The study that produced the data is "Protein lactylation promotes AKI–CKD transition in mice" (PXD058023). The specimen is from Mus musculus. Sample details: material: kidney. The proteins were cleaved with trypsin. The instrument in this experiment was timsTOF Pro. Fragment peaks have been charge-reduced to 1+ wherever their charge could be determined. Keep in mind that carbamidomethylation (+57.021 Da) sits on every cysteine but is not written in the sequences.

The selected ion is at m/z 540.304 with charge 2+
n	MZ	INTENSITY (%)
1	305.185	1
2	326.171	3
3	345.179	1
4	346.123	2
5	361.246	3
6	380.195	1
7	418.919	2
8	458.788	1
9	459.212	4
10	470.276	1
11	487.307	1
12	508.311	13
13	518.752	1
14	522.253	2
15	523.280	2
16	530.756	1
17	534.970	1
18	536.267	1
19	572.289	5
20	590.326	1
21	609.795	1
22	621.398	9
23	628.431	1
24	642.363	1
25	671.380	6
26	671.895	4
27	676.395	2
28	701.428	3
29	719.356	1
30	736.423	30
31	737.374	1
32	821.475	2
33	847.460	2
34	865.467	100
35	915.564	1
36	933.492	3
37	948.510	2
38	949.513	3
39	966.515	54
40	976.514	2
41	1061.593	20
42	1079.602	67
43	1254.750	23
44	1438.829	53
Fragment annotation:
361.246 → y2 +K(hib)K
508.311 → y3 +F
621.398 → y4 +L
736.423 → y5 +D
865.467 → y6 +E
966.515 → y7 +T
459.212 → b4
572.289 → b5 +L
719.356 → b6 +F
933.492 → b7 +K(hib)
847.460 → y6-H2O
948.510 → y7-H2O
326.171 → b3-H2O
1079.602 → p
346.123 → internal-TED
Call: LTEDLFK(hib)K (90%)
Modifications: hydroxyisobutyrylation on K7
Molecular formula: C50H82N10O16
Calculated monoisotopic mass: 1078.5910 Da
Matched intensity: 68%
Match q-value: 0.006
Source protein: Aminopeptidase N (Anpep, P97449)
Protein positions: 490-497
Species: Mus musculus
Measured neutral mass: 1078.593 Da
Cleavage: one end was not made by the enzyme